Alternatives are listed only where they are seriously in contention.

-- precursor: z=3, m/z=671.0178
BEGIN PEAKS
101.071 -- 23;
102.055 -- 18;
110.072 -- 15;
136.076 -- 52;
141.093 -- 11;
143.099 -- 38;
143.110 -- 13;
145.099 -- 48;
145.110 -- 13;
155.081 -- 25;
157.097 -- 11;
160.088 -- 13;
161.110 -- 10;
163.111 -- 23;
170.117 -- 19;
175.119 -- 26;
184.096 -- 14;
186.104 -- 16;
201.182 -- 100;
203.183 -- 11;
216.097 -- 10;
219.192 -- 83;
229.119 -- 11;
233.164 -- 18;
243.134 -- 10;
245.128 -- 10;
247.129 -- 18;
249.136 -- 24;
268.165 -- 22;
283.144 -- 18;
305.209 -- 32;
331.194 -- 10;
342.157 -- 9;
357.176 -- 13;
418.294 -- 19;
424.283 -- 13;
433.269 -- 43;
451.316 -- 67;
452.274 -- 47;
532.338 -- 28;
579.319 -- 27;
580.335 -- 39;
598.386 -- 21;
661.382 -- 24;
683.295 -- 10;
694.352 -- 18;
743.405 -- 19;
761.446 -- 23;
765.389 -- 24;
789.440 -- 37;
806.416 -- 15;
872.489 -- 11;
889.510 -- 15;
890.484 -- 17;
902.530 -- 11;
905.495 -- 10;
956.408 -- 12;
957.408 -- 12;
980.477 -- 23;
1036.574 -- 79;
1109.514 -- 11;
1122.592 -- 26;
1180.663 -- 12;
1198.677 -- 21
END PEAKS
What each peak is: 175.119 (y1) | 579.319 (y4) | 694.352 (y5) | 765.389 (y6) | 980.477 (y8) | 1109.514 (y9) | 433.269 (b1) | 532.338 (b2) | 661.382 (b3) | 789.440 (b4) | 902.530 (b5) | 761.446 (a4) | 357.176 (int. VEQ) | 101.071 (imm. Q) | 102.055 (imm. E) | 136.076 (imm. Y)
Peptide call: [iTRAQ8plex]-QVEQLESQADYLQR (0.99)
Theoretical neutral mass: 2010.0325 Da | Precursor mass error: -0.5 ppm | Observed mass: 2010.032 Da

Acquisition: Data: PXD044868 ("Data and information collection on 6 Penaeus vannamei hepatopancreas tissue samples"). The sample material stems from Penaeus vannamei. Recorded for this sample: material: hepatopancreas; treatment: white spot syndrome virus infection; time: 12 h post infection. The digestion used trypsin. The measurements were made on Q Exactive HF.